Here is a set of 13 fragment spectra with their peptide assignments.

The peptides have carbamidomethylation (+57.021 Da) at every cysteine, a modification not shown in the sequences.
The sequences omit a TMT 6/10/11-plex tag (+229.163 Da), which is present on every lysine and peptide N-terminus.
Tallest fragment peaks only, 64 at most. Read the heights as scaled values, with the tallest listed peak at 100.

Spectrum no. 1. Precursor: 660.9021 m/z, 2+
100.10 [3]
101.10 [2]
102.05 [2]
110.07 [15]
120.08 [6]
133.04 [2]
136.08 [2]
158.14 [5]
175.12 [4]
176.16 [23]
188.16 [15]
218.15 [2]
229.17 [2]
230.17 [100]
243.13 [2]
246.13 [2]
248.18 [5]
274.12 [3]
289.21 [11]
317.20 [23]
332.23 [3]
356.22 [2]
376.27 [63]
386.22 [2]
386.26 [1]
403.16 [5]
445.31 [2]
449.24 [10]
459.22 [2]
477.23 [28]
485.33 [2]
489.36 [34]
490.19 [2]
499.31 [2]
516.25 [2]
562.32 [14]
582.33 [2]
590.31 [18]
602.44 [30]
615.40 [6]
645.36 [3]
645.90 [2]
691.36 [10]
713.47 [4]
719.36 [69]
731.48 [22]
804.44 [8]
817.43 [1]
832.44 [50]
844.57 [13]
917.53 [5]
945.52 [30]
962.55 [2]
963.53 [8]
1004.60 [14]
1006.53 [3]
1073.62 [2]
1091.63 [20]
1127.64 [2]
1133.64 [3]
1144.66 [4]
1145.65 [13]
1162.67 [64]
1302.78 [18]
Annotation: Imm-E at 102.05, Imm-C(cam) at 133.04, whole tag at 230.17, internal LE at 243.13, internal CL-CO at 246.13, internal CL at 274.12, a1+ at 289.21, b1+ at 317.20, internal LEL at 356.22, y1+ at 376.27, internal CLE at 403.16, a2+ at 449.24, b2-H2O+ at 459.22, b2+ at 477.23, y2+ at 489.36, internal CLEL at 516.25, a3+ at 562.32, b3+ at 590.31, y3+ at 602.44, a4+ at 691.36, y4-H2O+ at 713.47, b4+ at 719.36, y4+ at 731.48, a5+ at 804.44, b5+ at 832.44, y5+ at 844.57, a6+ at 917.53, b6+ at 945.52, y6+ at 1004.60
Rank 1: SCLELLK
Conf.: 0.99
Lower-ranked matches: n/a
Mods: only the fixed ones
Elemental formula: C53[13C]8H107N11[15N]2O16S
Calculated monoisotopic mass: 1319.7889 Da
Bonds covered: 6 of 6
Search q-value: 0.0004
Measured neutral mass: 1319.790 Da

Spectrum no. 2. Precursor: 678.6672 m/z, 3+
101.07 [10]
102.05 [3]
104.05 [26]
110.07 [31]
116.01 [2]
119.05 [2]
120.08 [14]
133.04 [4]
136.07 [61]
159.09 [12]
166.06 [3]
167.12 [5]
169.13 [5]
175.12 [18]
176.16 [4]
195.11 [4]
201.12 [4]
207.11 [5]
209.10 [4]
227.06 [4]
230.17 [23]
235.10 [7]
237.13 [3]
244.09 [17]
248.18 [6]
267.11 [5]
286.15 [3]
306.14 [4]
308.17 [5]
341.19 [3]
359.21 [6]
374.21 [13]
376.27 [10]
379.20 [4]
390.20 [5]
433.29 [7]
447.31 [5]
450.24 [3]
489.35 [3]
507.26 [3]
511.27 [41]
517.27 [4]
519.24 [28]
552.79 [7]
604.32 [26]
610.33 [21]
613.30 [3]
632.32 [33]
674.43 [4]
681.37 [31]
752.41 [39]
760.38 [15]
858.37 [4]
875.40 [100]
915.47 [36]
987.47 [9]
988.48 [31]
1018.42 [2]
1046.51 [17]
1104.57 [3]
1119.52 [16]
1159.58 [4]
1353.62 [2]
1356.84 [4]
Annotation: Imm-Q at 101.07, Imm-E at 102.05, Imm-M at 104.05, Imm-H at 110.07, Imm-C(cam) at 133.04, Imm-Y at 136.07, y1+ at 175.12, internal YA-CO at 207.11, internal HA at 209.10, whole tag at 230.17, internal YA at 235.10, internal VH at 237.13, internal QD at 244.09, y2-NH3+ at 286.15, internal YAA at 306.14, internal AVH at 308.17, y6++ at 341.19, b1+ at 359.21, y3+ at 374.21, internal AAVH at 379.20, y4+ at 511.27, b2+ at 519.24, a3+ at 604.32, y5+ at 610.33, b3+ at 632.32, y6+ at 681.37, y7+ at 752.41, b4+ at 760.38, b5-NH3+ at 858.37, b5+ at 875.40, y8+ at 915.47, b6+ at 988.48, y9+ at 1046.51, b7+ at 1119.52, y10+ at 1159.58, b9+ at 1353.62
Rank 1: ECIQDLMYAAVHAQR
Conf.: 0.90
Lower-ranked matches: n/a
Mods: only the fixed ones
Elemental formula: C84[13C]4H141N24[15N]O26S2
Calculated monoisotopic mass: 2033.0026 Da
Bonds covered: 13 of 14
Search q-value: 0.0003
Measured neutral mass: 2032.980 Da

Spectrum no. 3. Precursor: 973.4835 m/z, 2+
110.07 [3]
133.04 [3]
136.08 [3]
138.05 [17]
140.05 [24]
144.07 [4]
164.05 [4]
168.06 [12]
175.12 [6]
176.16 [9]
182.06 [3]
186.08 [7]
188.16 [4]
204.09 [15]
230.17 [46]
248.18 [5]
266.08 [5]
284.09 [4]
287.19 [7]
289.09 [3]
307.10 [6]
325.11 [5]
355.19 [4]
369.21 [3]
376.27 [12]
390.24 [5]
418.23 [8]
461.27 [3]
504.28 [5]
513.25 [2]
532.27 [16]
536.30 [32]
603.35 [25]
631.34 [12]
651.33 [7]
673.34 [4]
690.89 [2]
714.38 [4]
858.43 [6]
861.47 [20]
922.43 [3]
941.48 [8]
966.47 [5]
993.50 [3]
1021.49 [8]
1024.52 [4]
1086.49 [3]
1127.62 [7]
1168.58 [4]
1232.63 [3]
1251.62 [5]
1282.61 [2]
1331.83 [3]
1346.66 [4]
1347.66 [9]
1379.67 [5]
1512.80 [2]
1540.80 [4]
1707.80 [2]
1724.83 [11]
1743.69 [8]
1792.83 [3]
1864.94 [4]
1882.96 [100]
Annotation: Imm-C(cam) at 133.04, Imm-Y at 136.08, whole tag at 230.17, b1+ at 287.19, y1+ at 376.27, a2+ at 390.24, b2+ at 418.23, a3+ at 504.28, b3+ at 532.27, y2+ at 536.30, a4+ at 603.35, b4+ at 631.34, y3+ at 651.33, b5-CH4SO+ at 714.38, b7-CH4SO+ at 858.43, y5+ at 861.47, b7+ at 922.43, precursor-CH4SO++ at 941.48, b8-CH4SO+ at 1021.49, y6+ at 1024.52, y8+ at 1168.58, y9-CH4SO+ at 1251.62, b11-CH4SO+ at 1346.66
Rank 1: GMNVM(ox)GSYPIDCK
Conf.: 0.99
Lower-ranked matches: n/a
Mods: oxidation on M5
Elemental formula: C77[13C]8H138N18[15N]2O25S3
Calculated monoisotopic mass: 1944.9513 Da
Bonds covered: 10 of 12
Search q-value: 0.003
Measured neutral mass: 1944.952 Da

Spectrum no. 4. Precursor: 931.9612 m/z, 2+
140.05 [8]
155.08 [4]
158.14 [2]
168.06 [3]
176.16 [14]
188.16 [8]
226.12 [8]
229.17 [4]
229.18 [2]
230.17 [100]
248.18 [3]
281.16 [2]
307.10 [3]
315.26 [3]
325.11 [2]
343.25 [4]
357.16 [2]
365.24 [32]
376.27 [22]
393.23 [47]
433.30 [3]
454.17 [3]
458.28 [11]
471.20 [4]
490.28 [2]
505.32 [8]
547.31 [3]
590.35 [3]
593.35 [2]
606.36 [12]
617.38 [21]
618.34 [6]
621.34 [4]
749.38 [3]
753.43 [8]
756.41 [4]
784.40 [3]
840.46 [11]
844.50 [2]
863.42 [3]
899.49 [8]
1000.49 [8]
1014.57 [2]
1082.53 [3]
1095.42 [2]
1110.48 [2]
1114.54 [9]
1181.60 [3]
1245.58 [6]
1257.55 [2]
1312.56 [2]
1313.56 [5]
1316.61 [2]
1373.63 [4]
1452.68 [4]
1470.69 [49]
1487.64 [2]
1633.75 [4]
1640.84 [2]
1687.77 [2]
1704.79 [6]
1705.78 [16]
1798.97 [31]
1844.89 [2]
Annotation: internal PG at 155.08, internal PGA at 226.12, whole tag at 230.17, internal PGAM at 357.16, a1+ at 365.24, y1+ at 376.27, b1+ at 393.23, internal PGAMN at 471.20, b2+ at 490.28, y2+ at 505.32, b3+ at 547.31, a4+ at 590.35, y3+ at 606.36, b4+ at 618.34, b5+ at 749.38, y4+ at 753.43, y5+ at 840.46, b6+ at 863.42, y6+ at 1000.49, b8+ at 1110.48, y7+ at 1114.54, y8+ at 1245.58, b9+ at 1257.55, y9+ at 1316.61, y10+ at 1373.63, y11-H2O+ at 1452.68, y11+ at 1470.69, b11+ at 1487.64
Rank 1: YPGAMNCSFTEK
Conf.: 0.99
Lower-ranked matches: n/a
Mods: only the fixed ones
Elemental formula: C76[13C]8H129N17[15N]2O24S2
Calculated monoisotopic mass: 1861.9108 Da
Bonds covered: 11 of 11
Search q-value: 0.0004
Measured neutral mass: 1861.908 Da

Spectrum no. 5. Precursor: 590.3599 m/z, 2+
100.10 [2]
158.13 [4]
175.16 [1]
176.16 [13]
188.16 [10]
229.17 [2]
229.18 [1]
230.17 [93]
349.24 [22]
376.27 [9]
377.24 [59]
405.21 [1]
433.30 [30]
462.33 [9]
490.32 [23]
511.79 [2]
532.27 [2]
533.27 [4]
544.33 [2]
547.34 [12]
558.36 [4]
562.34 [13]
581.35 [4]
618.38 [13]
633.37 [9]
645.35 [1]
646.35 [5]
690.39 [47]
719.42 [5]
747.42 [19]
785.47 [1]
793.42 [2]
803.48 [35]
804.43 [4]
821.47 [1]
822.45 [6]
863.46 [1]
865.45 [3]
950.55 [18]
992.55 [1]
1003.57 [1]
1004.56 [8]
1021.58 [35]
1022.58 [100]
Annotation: whole tag at 230.17, a1+ at 349.24, y1+ at 376.27, b1+ at 377.24, y2+ at 433.30, a2+ at 462.33, b2+ at 490.32, y3-H2O+ at 544.33, b3+ at 547.34, y3+ at 562.34, precursor-H2O++ at 581.35, b4+ at 618.38, y4+ at 633.37, y5+ at 690.39, a5+ at 719.42, b5+ at 747.42, y6-H2O+ at 785.47, y6+ at 803.48, b6+ at 804.43
Rank 1: FIGAEGK
Conf.: 0.99
Lower-ranked matches: n/a
Mods: only the fixed ones
Elemental formula: C49[13C]8H92N10[15N]2O14
Calculated monoisotopic mass: 1178.7065 Da
Bonds covered: 6 of 6
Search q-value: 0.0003
Measured neutral mass: 1178.705 Da

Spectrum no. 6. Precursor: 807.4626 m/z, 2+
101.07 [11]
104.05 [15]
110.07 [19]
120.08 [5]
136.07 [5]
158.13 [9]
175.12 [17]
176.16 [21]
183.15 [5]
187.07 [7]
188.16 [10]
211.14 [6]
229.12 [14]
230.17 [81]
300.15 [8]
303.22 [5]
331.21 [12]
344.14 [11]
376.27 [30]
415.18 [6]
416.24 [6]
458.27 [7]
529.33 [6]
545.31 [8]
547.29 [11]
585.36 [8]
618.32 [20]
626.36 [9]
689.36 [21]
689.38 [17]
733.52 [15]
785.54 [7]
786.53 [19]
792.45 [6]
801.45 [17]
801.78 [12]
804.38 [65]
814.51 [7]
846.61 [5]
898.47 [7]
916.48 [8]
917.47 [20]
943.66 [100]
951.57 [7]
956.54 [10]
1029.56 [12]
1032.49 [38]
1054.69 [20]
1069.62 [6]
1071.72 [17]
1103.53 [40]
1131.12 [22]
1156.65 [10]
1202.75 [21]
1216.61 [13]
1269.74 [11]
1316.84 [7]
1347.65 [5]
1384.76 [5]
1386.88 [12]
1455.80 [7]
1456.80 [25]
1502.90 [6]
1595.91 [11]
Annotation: y1+ at 175.12, whole tag at 230.17, b2+ at 458.27, b3+ at 545.31, y5+ at 585.36, y12-H2O++ at 626.36, b7-H2O+ at 898.47, b7+ at 916.48, y9+ at 956.54, b8+ at 1029.56, y10+ at 1069.62, y11+ at 1156.65, y12+ at 1269.74
Rank 1: DLSLGNSLPIISR
Conf.: 0.90
Lower-ranked matches: n/a
Mods: only the fixed ones
Elemental formula: C68[13C]4H125N18[15N]O22
Calculated monoisotopic mass: 1612.9351 Da
Bonds covered: 7 of 12
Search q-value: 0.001
Measured neutral mass: 1612.911 Da

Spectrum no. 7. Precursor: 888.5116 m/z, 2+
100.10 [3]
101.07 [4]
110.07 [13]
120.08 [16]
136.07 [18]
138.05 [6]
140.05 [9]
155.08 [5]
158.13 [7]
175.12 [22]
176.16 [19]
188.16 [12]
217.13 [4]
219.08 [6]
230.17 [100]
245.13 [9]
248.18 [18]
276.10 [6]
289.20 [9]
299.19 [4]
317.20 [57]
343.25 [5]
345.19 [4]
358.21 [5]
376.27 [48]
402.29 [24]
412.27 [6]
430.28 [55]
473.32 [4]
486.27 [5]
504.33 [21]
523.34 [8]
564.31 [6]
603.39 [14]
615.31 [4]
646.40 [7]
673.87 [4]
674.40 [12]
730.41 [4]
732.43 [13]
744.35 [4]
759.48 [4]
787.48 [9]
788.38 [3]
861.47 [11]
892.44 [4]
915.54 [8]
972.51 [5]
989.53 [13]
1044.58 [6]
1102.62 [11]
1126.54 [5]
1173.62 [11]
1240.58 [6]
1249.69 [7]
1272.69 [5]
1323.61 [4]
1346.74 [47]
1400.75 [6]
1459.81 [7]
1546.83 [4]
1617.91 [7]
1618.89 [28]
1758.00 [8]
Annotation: Imm-Q at 101.07, Imm-F at 120.08, internal PF-CO at 217.13, whole tag at 230.17, internal PF at 245.13, a1+ at 289.20, b1+ at 317.20, internal LPF at 358.21, y1+ at 376.27, a2+ at 402.29, b2-H2O+ at 412.27, b2+ at 430.28, y6-H2O++ at 486.27, y2+ at 504.33, y3+ at 603.39, internal PFLQE at 615.31, a4+ at 646.40, y9++ at 673.87, b4+ at 674.40, y10++ at 730.41, y4+ at 732.43, internal PFLQEE at 744.35, a5+ at 759.48, b5+ at 787.48, y5+ at 861.47, b6+ at 915.54, y6-NH3+ at 972.51, y6+ at 989.53, b7+ at 1044.58, y7+ at 1102.62, b8+ at 1173.62, y8+ at 1249.69, b9+ at 1272.69, y9+ at 1346.74, b10+ at 1400.75, y10+ at 1459.81
Rank 1: SLPFLQEEVQK
Conf.: 0.99
Lower-ranked matches: n/a
Mods: only the fixed ones
Elemental formula: C76[13C]8H136N16[15N]2O23
Calculated monoisotopic mass: 1775.0235 Da
Bonds covered: 10 of 10
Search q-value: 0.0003
Measured neutral mass: 1775.009 Da

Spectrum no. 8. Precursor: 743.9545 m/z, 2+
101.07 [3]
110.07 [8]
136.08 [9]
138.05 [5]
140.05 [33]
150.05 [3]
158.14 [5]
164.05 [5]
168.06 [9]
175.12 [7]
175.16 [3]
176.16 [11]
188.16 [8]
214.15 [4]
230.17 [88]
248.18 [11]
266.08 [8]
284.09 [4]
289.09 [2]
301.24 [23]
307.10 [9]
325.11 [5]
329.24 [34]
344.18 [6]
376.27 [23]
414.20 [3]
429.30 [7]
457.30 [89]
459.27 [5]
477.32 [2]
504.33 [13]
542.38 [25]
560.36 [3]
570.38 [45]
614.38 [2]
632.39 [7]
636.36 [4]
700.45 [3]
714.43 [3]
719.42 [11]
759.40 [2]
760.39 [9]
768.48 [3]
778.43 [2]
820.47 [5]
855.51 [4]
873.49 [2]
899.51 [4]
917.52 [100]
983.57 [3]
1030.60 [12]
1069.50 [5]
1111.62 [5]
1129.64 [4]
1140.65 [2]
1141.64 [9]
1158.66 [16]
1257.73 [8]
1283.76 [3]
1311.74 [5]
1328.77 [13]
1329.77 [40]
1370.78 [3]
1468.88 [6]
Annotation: Imm-Q at 101.07, whole tag at 230.17, a1+ at 301.24, b1+ at 329.24, y1+ at 376.27, internal PTSQ at 414.20, a2+ at 429.30, b2+ at 457.30, y6++ at 459.27, y2+ at 504.33, a3+ at 542.38, b3+ at 570.38, y3-H2O+ at 614.38, y3+ at 632.39, y4+ at 719.42, b5+ at 768.48, y5+ at 820.47, b6+ at 855.51, y6-H2O+ at 899.51, y6+ at 917.52, b7+ at 983.57, y7+ at 1030.60, b8+ at 1111.62, y8-H2O+ at 1140.65, y8-NH3+ at 1141.64, y8+ at 1158.66
Rank 1: VQIPTSQQK
Conf.: 0.99
Lower-ranked matches: n/a
Mods: only the fixed ones
Elemental formula: C60[13C]8H117N15[15N]2O19
Calculated monoisotopic mass: 1485.8921 Da
Bonds covered: 8 of 8
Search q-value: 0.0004
Measured neutral mass: 1485.894 Da

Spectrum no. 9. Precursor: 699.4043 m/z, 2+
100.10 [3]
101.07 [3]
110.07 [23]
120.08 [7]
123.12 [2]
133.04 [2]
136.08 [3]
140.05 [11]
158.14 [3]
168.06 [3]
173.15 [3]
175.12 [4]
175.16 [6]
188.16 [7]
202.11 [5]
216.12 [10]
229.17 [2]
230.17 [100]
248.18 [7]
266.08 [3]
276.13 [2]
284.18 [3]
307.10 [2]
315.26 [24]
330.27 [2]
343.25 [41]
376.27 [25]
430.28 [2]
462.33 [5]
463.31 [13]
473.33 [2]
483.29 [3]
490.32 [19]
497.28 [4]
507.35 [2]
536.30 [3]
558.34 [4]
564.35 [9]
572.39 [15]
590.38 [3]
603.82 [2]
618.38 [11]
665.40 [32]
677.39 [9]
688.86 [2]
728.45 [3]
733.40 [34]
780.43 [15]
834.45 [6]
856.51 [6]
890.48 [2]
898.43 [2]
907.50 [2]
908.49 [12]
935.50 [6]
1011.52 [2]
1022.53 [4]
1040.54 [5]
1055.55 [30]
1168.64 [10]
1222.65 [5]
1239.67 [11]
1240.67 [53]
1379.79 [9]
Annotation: Imm-Q at 101.07, Imm-F at 120.08, whole tag at 230.17, internal FQ at 276.13, a1+ at 315.26, b1+ at 343.25, y1+ at 376.27, a2+ at 462.33, y2+ at 463.31, b2+ at 490.32, y3+ at 564.35, a3+ at 590.38, b3+ at 618.38, y4+ at 665.40, b4+ at 733.40, y5+ at 780.43, b5+ at 834.45, y6-H2O+ at 890.48, a6+ at 907.50, y6+ at 908.49, b6+ at 935.50, b7+ at 1022.53, y7+ at 1055.55
Rank 1: LFQDTTSK
Conf.: 0.99
Lower-ranked matches: n/a
Mods: only the fixed ones
Elemental formula: C57[13C]8H106N12[15N]2O19
Calculated monoisotopic mass: 1396.7968 Da
Bonds covered: 7 of 7
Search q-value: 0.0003
Measured neutral mass: 1396.794 Da

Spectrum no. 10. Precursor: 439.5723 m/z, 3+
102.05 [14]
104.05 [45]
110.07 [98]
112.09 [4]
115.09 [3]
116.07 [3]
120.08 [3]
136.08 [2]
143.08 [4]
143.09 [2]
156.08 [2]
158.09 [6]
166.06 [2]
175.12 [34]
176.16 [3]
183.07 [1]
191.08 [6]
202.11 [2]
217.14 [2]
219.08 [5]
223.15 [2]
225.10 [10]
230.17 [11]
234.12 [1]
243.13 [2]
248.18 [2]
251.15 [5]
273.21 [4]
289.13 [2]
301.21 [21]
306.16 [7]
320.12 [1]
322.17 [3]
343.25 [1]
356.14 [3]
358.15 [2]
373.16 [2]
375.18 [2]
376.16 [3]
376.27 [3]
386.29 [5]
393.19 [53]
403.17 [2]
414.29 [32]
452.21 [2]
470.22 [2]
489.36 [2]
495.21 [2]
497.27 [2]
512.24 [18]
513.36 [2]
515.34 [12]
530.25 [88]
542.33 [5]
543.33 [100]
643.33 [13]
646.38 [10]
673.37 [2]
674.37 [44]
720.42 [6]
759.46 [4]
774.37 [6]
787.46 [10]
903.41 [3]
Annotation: Imm-E at 102.05, Imm-M at 104.05, Imm-H at 110.07, Imm-R-NH3 at 112.09, y1-NH3+ at 158.09, y1+ at 175.12, internal SM-CO at 191.08, internal SM at 219.08, internal LH-CO at 223.15, internal HS at 225.10, whole tag at 230.17, internal LE at 243.13, internal LH at 251.15, a1+ at 273.21, y2-NH3+ at 289.13, b1+ at 301.21, y2+ at 306.16, y5++ at 322.17, internal HSM at 356.14, y3-H2O+ at 375.18, y3-NH3+ at 376.16, a2+ at 386.29, y3+ at 393.19, b2+ at 414.29, y7++ at 452.21, b7-H2O++ at 497.27, y4-H2O+ at 512.24, a3+ at 515.34, y4+ at 530.25, b3+ at 543.33, y5+ at 643.33, a4+ at 646.38, b4+ at 674.37, a5+ at 759.46, y6+ at 774.37, b5+ at 787.46, y7+ at 903.41
Rank 1: ALEMLHSMR
Conf.: 0.99
Lower-ranked matches: n/a
Mods: only the fixed ones
Elemental formula: C53[13C]4H98N15[15N]O15S2
Calculated monoisotopic mass: 1315.6944 Da
Bonds covered: 8 of 8
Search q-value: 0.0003
Measured neutral mass: 1315.695 Da

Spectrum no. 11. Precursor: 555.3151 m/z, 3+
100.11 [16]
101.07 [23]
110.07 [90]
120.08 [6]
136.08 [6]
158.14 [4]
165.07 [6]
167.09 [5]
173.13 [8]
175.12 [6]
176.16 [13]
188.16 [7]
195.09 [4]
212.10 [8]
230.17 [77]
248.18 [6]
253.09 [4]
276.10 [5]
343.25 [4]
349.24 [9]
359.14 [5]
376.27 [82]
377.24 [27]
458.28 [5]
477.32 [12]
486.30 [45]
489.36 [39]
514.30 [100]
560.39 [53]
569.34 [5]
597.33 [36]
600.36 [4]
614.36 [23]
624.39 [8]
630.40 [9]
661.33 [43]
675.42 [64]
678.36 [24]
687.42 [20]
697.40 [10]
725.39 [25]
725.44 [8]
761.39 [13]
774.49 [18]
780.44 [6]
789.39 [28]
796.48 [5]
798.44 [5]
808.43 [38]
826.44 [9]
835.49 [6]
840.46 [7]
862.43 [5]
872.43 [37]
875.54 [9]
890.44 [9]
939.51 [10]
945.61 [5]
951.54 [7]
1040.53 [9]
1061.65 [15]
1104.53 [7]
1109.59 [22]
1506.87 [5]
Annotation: Imm-Q at 101.07, Imm-H at 110.07, Imm-F at 120.08, whole tag at 230.17, internal M(ox)Q at 276.10, a1+ at 349.24, y1+ at 376.27, b1+ at 377.24, a2+ at 486.30, y2+ at 489.36, b2+ at 514.30, y3+ at 560.39, b3-CH4SO+ at 597.33, b3+ at 661.33, y4+ at 675.42, b4-CH4SO+ at 725.39, a4+ at 761.39, y5+ at 774.49, b4+ at 789.39, b5-CH4SO+ at 826.44, b5-H2O+ at 872.43, y6+ at 875.54, b5+ at 890.44, b7-CH4SO+ at 1040.53, b7+ at 1104.53
Rank 1: FHM(ox)QTVDALK
Conf.: 0.99
Lower-ranked matches: n/a
Mods: oxidation on M3
Elemental formula: C69[13C]8H124N16[15N]2O20S
Calculated monoisotopic mass: 1662.9169 Da
Bonds covered: 9 of 9
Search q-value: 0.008
Measured neutral mass: 1662.923 Da

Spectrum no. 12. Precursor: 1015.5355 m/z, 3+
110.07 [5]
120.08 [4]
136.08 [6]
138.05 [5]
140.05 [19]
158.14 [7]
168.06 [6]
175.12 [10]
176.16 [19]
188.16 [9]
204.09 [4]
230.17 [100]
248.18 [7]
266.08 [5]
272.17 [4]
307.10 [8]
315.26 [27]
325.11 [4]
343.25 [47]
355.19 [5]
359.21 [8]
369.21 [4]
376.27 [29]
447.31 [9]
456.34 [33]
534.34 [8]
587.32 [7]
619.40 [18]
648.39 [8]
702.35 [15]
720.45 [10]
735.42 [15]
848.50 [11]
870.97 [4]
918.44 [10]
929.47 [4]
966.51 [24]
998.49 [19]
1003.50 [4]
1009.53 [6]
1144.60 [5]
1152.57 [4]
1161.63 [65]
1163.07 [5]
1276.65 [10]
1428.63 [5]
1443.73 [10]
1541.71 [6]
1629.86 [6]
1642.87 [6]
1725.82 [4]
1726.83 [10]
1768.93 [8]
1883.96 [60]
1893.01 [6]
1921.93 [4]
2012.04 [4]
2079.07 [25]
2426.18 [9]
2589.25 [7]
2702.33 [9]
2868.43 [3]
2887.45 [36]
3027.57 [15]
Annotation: Imm-Y at 136.08, whole tag at 230.17, a1+ at 315.26, b1+ at 343.25, y1+ at 376.27, y2+ at 447.31, b2+ at 456.34, y3+ at 534.34, b3+ at 619.40, y4+ at 648.39, b4+ at 720.45, y5+ at 735.42, y6+ at 848.50, b6+ at 966.51, precursor-H2O+++ at 1009.53, y9-NH3+ at 1144.60, b8+ at 1152.57, y9+ at 1161.63, y17++ at 1163.07, y10+ at 1276.65, b11+ at 1768.93, b12+ at 1883.96, y13+ at 1893.01, y15+ at 2079.07, y18+ at 2426.18, y19+ at 2589.25, y20+ at 2702.33
Rank 1: ILYTMDGECVKDPSELSNSAK
Conf.: 0.99
Lower-ranked matches: n/a
Mods: only the fixed ones
Elemental formula: C123[13C]12H221N28[15N]3O43S2
Calculated monoisotopic mass: 3043.5815 Da
Bonds covered: 14 of 20
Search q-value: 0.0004
Measured neutral mass: 3043.585 Da

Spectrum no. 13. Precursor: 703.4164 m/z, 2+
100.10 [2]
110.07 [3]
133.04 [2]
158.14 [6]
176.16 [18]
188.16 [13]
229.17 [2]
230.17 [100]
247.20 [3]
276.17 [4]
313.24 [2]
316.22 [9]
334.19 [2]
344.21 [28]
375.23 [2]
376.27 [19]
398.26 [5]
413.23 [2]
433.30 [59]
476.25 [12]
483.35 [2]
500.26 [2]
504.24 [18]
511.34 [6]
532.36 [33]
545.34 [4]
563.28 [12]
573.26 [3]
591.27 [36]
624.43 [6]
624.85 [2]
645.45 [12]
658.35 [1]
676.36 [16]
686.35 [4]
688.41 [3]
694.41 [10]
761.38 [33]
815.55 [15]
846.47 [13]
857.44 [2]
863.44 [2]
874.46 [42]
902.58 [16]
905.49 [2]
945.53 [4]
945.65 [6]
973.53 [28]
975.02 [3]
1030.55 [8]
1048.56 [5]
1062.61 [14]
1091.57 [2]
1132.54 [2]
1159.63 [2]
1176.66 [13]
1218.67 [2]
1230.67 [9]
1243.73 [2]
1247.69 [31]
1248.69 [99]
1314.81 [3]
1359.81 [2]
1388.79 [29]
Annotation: Imm-C(cam) at 133.04, whole tag at 230.17, a1+ at 316.22, b1+ at 344.21, y1+ at 376.27, y2+ at 433.30, a2+ at 476.25, b2+ at 504.24, y3+ at 532.36, a3+ at 563.28, b3-H2O+ at 573.26, b3+ at 591.27, y4+ at 645.45, b4-H2O+ at 686.35, precursor-H2O++ at 694.41, b5+ at 761.38, y6+ at 815.55, a6+ at 846.47, b6-NH3+ at 857.44, b6+ at 874.46, y7+ at 902.58, a7+ at 945.53, b7+ at 973.53, b8+ at 1030.55, y8+ at 1062.61
Rank 1: NCSIGLVGK
Conf.: 0.99
Lower-ranked matches: n/a
Mods: only the fixed ones
Elemental formula: C55[13C]8H110N14[15N]2O17S
Calculated monoisotopic mass: 1404.8165 Da
Bonds covered: 7 of 8
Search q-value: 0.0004
Measured neutral mass: 1404.818 Da

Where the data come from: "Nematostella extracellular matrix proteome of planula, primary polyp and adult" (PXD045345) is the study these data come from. Derived from Nematostella vectensis. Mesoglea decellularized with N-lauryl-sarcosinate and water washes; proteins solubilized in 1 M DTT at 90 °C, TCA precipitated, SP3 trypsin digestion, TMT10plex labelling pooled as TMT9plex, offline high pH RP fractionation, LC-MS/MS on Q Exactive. The protease here was trypsin. Instrument = Q Exactive.